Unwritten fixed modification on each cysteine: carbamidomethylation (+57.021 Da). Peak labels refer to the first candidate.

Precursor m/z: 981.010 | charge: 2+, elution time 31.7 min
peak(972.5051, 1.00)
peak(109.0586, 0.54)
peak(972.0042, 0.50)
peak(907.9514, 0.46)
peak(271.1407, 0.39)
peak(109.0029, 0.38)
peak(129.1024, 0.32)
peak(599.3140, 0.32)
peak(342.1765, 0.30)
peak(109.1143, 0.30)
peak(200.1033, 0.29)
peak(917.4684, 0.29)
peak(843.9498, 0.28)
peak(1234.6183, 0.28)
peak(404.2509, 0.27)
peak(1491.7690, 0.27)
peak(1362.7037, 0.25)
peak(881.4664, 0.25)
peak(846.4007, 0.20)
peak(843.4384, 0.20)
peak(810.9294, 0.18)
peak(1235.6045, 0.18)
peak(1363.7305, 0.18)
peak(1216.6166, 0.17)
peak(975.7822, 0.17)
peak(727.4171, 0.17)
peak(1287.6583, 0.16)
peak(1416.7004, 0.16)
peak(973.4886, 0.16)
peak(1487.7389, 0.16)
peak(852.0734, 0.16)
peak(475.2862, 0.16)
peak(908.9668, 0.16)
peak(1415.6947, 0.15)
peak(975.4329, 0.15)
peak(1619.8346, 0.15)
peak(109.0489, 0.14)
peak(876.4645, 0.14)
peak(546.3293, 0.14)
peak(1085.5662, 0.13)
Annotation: y3 = 404.2509, y4 = 475.2862, y5 = 546.3293, y8 = 876.4645, y11 = 1234.6183, y12 = 1362.7037, y13 = 1491.7690, y14 = 1619.8346, y16^2+ = 881.4664, b2 = 200.1033, b3 = 271.1407, b4 = 342.1765, b6 = 599.3140, b7 = 727.4171, b10 = 1085.5662, b11 = 1216.6166, b12 = 1287.6583, b13 = 1415.6947, b16^2+ = 843.4384, b17^2+ = 907.9514, y1-H2O = 129.1024, parent-H2O^2+ = 972.0042, parent-NH3^2+ = 972.5051, b13 iso1 = 1416.7004
Rank 1: AQAAKEKTQEMAQAAKEK 99%
Molecular formula: C81H141N25O29S | Explained intensity: 65% | Bond coverage: 14 of 17 | Measured neutral mass: 1960.005 Da | Order not fixed by the main ion series: A1-Q2, T8-E10

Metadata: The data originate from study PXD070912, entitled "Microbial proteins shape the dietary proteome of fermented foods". Recorded for this sample: material: tempeh; extract: SDS lysate, S-Trap tryptic peptides. Protease used: trypsin. Precursors were fragmented using HCD; instrument: Orbitrap Exploris 480.